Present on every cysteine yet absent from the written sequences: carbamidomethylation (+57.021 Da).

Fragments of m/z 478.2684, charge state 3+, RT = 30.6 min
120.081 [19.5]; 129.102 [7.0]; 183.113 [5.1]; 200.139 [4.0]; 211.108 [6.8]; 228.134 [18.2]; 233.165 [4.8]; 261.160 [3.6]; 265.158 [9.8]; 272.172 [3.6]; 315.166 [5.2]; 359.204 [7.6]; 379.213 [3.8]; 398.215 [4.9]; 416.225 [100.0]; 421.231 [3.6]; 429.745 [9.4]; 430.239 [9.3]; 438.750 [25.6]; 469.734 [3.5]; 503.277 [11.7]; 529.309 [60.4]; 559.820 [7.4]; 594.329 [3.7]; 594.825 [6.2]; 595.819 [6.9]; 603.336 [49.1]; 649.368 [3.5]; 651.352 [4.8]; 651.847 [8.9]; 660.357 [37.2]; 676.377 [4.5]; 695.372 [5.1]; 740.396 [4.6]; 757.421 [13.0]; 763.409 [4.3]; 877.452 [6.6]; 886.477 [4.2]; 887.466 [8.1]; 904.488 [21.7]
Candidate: LNSIKNSFLGSPR
Chance of being right: 0.99
Also possible: none in contention
PTMs: none | Precursor error: -0.0 ppm | Explained intensity: 85% | Bond coverage: 11 of 12
Assigned peaks:
m/z 120.081: imm(F)
m/z 200.139: a2
m/z 211.108: b2-NH3
m/z 228.134: b2
m/z 233.165: internal FL-CO
m/z 261.160: internal FL
m/z 265.158: y5^2
m/z 272.172: y2
m/z 315.166: b3
m/z 359.204: y3
m/z 379.213: b7^2
m/z 398.215: y4-H2O
m/z 416.225: y4
m/z 503.277: y9^2
m/z 529.309: y5
m/z 559.820: y10^2
m/z 594.329: y11-H2O^2
m/z 594.825: y11-NH3^2
m/z 603.336: y11^2
m/z 651.352: y12-H2O^2
m/z 651.847: y12-NH3^2
m/z 660.357: y12^2
m/z 676.377: y6
m/z 740.396: b7-NH3
m/z 757.421: b7
m/z 763.409: y7
m/z 877.452: y8
m/z 886.477: b8-H2O
m/z 887.466: b8-NH3
m/z 904.488: b8

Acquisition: The sample: run type: standard. Fragmentation method: HCD. Source: synthetic peptides.